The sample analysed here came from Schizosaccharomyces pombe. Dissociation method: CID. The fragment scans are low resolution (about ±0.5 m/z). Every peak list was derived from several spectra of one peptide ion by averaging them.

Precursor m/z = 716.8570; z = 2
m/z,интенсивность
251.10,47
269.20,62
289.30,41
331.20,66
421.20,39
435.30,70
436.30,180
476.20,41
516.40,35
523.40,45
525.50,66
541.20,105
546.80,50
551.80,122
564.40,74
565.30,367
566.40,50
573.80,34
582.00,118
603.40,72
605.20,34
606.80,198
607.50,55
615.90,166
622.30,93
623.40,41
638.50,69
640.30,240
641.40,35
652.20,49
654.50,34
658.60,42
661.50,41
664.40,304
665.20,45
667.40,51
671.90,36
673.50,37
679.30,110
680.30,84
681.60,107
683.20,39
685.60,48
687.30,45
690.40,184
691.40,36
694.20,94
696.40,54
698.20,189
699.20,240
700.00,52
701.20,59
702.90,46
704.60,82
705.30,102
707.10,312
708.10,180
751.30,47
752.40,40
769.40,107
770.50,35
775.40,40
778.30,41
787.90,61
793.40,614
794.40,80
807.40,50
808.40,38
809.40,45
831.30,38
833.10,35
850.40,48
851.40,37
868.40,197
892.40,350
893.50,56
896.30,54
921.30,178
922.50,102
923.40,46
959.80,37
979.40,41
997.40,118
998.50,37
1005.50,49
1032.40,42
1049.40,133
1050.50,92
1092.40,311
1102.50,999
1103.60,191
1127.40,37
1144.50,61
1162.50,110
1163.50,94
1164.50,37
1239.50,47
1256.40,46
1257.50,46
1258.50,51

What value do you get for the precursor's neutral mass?
1431.699 Da; that is (m/z − 1.00728) times 2.

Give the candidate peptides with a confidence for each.
SDQPIVEVEFNR (99%)

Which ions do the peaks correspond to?
289.30 is y2, 331.20 is b3, 436.30 is y3, 541.20 is b5, 551.80 is y9 2+, 565.30 is y4, 566.40 is y4 iso1, 606.80 is y10-H2O 2+, 615.90 is y10 2+, 622.30 is b6-H2O, 640.30 is b6, 641.40 is b6 iso1, 664.40 is y5, 751.30 is b7-H2O, 769.40 is b7, 770.50 is b7 iso1, 775.40 is y6-H2O, 793.40 is y6, 794.40 is y6 iso1, 850.40 is b8-H2O, 868.40 is b8, 892.40 is y7, 893.50 is y7 iso1, 979.40 is b9-H2O, 997.40 is b9, 998.50 is b9 iso1, 1005.50 is y8, 1102.50 is y9, 1103.60 is y9 iso1, 1144.50 is b10, 1258.50 is b11

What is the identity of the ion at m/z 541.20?
The annotation at m/z 541.20 is b5, which stands for the first 5 residues (SDQPI), charge 1+.

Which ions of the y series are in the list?
y2, y3, y4, y5, y6, y7, y8, y9 and y10.

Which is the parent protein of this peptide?
Sideroflexin fsf1 (fsf1, O13793), residues 309 to 320.

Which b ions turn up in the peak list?
b3, b5, b6, b7, b8, b9, b10 and b11.